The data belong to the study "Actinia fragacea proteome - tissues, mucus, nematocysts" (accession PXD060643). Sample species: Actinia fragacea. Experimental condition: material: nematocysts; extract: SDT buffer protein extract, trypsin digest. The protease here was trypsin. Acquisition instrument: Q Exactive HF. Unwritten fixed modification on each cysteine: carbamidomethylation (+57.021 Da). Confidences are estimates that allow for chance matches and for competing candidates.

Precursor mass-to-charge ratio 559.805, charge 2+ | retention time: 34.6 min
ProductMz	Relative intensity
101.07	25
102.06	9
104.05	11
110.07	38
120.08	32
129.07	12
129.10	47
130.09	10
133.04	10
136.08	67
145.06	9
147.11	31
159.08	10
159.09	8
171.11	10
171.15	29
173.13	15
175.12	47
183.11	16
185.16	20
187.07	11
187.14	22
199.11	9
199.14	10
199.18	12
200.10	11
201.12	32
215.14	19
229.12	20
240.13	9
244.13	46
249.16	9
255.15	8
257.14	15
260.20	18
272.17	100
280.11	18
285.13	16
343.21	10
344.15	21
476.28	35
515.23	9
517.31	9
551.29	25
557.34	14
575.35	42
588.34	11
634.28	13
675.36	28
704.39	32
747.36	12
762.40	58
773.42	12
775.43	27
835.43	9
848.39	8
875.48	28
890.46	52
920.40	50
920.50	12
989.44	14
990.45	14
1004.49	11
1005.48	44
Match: SGVISGGVSDLK (confidence 99%)
Molecular formula: C47H83N13O18
Theoretical neutral mass: 1117.5979 Da
Explained intensity: 21%
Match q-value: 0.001
Observed mass: 1117.595 Da
Matched peaks:
* 762.40 = y8
* 129.10 = y1-H2O
* 244.13 = b3
* 147.11 = y1
* 675.36 = y7
* 875.48 = y9
* 551.29 = precursor-NH3 2+
* 260.20 = y2
* 130.09 = y1-NH3
* 145.06 = b2